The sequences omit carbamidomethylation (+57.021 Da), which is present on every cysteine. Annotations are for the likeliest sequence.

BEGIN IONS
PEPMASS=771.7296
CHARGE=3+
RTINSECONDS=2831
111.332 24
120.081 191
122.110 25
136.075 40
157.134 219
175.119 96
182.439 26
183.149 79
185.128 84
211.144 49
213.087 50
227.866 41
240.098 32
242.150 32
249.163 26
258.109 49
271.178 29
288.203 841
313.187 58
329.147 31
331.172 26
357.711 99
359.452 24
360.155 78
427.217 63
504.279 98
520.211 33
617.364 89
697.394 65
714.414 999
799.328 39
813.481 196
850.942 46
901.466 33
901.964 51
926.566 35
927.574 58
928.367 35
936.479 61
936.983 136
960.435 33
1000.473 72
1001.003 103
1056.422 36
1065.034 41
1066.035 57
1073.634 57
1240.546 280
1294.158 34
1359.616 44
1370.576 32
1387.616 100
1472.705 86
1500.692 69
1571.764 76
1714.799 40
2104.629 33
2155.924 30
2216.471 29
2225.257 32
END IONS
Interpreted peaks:
  175.12 y1 +R
  288.20 y2 +L
  504.28 y4 +TD
  617.36 y5 +L
  714.41 y6 +P
  357.71 y6(2+)
  813.48 y7 +V
  926.57 y8 +I
  1073.63 y9 +F
  936.48 y16(2+)
  1001.00 y17(2+) +E
  1065.03 y18(2+) +Q
  185.13 b2 +AL
  313.19 b3 +Q
  1240.55 b11
  1387.62 b12 +F
  1500.69 b13 +I
  271.18 y2-NH3
  697.39 y6-NH3
  1370.58 b12-NH3
  157.13 a2
  1359.62 a12
  1472.71 a13
  183.15 int(PL-CO)
  211.14 int(PL)
  240.10 int(QE-H2O)
  242.15 int(LQ)
  258.11 int(QE)
  329.15 int(QEA)
  427.22 int(PLTD)
  120.08 imm(F)
  136.08 imm(Y)
  936.98 y16(2+)+i
Candidate: ALQEATYQTPDFIVPLTDLR and a sodium ion in place of a proton (+21.982 Da), position not fixed by the fragments
Reliability: 0.90
Measured neutral mass: 2312.167 Da

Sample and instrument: Proteolysis was carried out with trypsin. Recorded on Q Exactive.